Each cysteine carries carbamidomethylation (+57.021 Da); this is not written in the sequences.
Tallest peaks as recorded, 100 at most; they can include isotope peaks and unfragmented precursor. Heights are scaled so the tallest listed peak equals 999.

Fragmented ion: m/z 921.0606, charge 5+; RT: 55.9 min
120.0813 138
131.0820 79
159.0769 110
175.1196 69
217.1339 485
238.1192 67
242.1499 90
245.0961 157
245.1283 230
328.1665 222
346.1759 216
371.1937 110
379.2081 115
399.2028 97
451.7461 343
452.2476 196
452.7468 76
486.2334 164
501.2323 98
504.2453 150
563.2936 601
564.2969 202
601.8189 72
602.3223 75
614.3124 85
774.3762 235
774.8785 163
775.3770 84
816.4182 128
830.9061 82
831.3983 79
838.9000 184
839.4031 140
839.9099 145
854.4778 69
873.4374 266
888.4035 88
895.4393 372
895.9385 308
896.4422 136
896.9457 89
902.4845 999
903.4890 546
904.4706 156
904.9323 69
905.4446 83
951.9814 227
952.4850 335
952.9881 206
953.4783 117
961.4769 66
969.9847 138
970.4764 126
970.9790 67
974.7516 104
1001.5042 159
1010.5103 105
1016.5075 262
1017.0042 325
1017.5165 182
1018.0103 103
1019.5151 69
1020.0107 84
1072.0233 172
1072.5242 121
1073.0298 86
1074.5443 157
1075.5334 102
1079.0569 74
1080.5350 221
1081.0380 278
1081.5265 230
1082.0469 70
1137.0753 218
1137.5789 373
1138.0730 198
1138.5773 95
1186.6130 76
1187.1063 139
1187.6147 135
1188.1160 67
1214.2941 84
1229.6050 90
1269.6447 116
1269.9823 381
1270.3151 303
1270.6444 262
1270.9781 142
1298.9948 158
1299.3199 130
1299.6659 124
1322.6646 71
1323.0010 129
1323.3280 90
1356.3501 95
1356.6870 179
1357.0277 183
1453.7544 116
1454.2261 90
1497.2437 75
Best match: MLQ[+0.9840]EKQELNEPPKQSTSFLVLQEILESEEKGDPNKPSGFR
Reliability: tentative
Close rivals: MLQEKQ[+0.9840]ELNEPPKQSTSFLVLQEILESEEKGDPNKPSGFR (tentative)
Protein's organism: Homo sapiens | Measured neutral mass: 4600.267 Da
Annotation (best match):
- 120.0813: F immonium
- 175.1196: y1
- 217.1339: a2
- 242.1499: int(LQ)
- 245.1283: b2
- 346.1759: a3
- 371.1937: int(QEL)
- 379.2081: y3
- 451.7461: y8++
- 452.2476: int(EPPK)
- 563.2936: y5
- 564.2969: y5 isotope
- 601.8189: y11++
- 602.3223: y11++ isotope
- 774.3762: y14++
- 774.8785: y14++ isotope
- 775.3770: y14++ 2nd isotope
- 838.9000: y15++
- 839.4031: y15++ isotope
- 839.9099: y15++ 2nd isotope
- 888.4035: b7
- 895.4393: y16++
- 895.9385: y16++ isotope
- 896.4422: y16++ 2nd isotope
- 896.9457: y16++ 3rd isotope
- 902.4845: y8
- 903.4890: y8 isotope
- 951.9814: y17++
- 952.4850: y17++ isotope
- 952.9881: y17++ 2nd isotope
- 1001.5042: b8
- 1016.5075: y18++
- 1017.0042: y18++ isotope
- 1072.0233: y19-NH3++
- 1072.5242: y19-NH3++ isotope
- 1073.0298: y19-NH3++ 2nd isotope
- 1074.5443: y10
- 1080.5350: y19++
- 1081.0380: y19++ isotope
- 1137.0753: y20++
- 1137.5789: y20++ isotope
- 1138.0730: y20++ 2nd isotope
- 1138.5773: y20++ 3rd isotope
- 1186.6130: y21++
- 1187.1063: y21++ isotope
- 1187.6147: y21++ 2nd isotope
- 1188.1160: y21++ 3rd isotope
- 1454.2261: y26++

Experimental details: The material is from Homo sapiens. Protease: trypsin. Fragmentation used: HCD.